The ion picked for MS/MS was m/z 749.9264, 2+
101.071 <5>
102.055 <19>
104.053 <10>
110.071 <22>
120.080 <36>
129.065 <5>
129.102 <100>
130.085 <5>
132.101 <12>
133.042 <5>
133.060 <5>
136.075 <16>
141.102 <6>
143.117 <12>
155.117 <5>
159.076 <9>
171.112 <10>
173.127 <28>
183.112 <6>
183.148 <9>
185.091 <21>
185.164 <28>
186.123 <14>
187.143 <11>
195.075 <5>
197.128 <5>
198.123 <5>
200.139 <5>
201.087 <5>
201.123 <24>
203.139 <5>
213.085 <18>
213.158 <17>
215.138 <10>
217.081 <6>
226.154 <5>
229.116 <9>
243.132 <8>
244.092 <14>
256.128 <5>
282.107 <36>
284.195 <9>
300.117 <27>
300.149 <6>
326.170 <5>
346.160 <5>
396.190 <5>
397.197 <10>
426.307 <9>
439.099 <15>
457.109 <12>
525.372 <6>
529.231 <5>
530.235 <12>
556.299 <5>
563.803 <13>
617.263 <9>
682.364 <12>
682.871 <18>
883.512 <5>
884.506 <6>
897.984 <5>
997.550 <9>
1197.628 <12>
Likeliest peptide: KALIVTADANEAVAL
Estimated confidence: 90%
Mods: none | Formula: C66H115N17O22 | Monoisotopic mass: 1497.8403 Da | Share of listed intensity explained: 14% | Cleavages seen: 9 of 14 | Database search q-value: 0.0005 | Organism: Bacillus subtilis | Order not fixed by the main ion series: K1-A2, T6-A9
Peak labels: 102.055 -> Imm-E, 563.803 -> b11^2, 132.101 -> y1, 1197.628 -> b12, 284.195 -> y3-18, 997.550 -> b10, 426.307 -> b4, 525.372 -> b5, 183.112 -> b2-17, 883.512 -> b9, 203.139 -> y2, 200.139 -> b2

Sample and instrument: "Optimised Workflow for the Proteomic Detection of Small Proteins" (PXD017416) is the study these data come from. The material is from Bacillus subtilis subsp. subtilis str. 168. Conditions of this sample: strain: 168 trp+; material: cells (intracellular proteins); extract: Lys-C digest; method: Q Exactive, HCD. Note that fragmentation was by HCD.